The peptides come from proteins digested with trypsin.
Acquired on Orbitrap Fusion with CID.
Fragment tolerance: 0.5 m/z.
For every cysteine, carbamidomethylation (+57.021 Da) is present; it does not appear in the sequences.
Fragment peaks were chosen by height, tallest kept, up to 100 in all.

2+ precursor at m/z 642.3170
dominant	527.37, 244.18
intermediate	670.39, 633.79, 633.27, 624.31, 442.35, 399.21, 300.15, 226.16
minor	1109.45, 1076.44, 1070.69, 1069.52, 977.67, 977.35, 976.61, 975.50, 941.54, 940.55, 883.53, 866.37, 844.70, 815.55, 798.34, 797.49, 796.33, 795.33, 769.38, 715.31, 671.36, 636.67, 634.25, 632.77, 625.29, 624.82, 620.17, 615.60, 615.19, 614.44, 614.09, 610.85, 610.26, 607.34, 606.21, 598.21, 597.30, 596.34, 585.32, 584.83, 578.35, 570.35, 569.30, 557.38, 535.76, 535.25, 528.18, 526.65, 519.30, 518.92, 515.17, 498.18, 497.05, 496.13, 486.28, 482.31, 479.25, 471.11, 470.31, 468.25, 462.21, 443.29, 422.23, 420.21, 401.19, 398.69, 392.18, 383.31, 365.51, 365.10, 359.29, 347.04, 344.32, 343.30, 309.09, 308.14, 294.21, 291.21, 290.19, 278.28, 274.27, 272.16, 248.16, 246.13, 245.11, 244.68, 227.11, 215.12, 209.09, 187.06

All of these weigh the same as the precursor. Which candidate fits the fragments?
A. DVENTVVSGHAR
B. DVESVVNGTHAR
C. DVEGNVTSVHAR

The answer is C, DVEGNVTSVHAR.

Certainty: 0.99
Fragment ions: 246.13 [y2], 383.31 [y3], 482.31 [y4], 569.30 [y5], 670.39 [y6], 442.35 [y8^2], 940.55 [y9], 1069.52 [y10], 584.83 [y11^2], 614.44 [b6], 597.30 [b6-NH3], 187.06 [a2], 633.27 [prec-H2O^2], 570.35 [y5 isotope], 598.21 [b6-NH3 isotope], 671.36 [y6 isotope], 941.54 [y9 isotope], 1070.69 [y10 isotope]